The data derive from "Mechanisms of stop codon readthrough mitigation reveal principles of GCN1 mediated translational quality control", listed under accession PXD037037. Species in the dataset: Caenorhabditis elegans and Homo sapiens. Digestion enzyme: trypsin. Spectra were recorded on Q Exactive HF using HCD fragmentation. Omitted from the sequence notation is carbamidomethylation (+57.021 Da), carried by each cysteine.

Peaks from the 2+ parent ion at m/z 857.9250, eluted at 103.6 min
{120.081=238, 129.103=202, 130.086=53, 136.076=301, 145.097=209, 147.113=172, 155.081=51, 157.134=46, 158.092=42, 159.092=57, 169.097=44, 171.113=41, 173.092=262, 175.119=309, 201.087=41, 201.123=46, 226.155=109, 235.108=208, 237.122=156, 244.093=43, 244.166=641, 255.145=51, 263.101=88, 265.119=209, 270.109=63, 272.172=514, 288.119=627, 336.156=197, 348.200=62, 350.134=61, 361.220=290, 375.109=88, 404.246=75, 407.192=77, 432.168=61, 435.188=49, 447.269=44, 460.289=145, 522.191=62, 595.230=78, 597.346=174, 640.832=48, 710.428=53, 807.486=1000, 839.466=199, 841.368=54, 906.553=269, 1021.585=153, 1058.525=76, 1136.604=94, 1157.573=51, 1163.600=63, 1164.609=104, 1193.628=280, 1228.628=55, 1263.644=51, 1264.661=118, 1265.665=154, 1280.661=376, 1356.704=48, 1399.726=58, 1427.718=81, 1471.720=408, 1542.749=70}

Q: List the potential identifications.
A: TADFSGN[Deamidated]DVPLHVSVR, probability 0.99

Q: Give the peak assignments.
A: 120.081 F immonium | 145.097 a2 | 155.081 b2-H2O | 158.092 y1-NH3 | 173.092 b2 | 175.119 y1 | 235.108 int(FS) | 263.101 int(DF) | 270.109 b3-H2O | 288.119 b3 | 350.134 int(DFS) | 361.220 y3 | 407.192 a4 | 435.188 b4 | 447.269 int(VPLH) | 460.289 y4 | 597.346 y5 | 640.832 y12++ | 710.428 y6 | 807.486 y7 | 906.553 y8 | 1021.585 y9 | 1136.604 y10 | 1193.628 y11 | 1263.644 y12-NH3 | 1280.661 y12 | 1427.718 y13 | 1542.749 y14

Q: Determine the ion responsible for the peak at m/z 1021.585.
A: The signal at m/z 1021.585 corresponds to y9, namely the last 9 residues (DVPLHVSVR), charge 1+.

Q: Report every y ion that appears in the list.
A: y1, y3, y4, y5, y6, y7, y8, y9, y10, y11, y12, y13 and y14.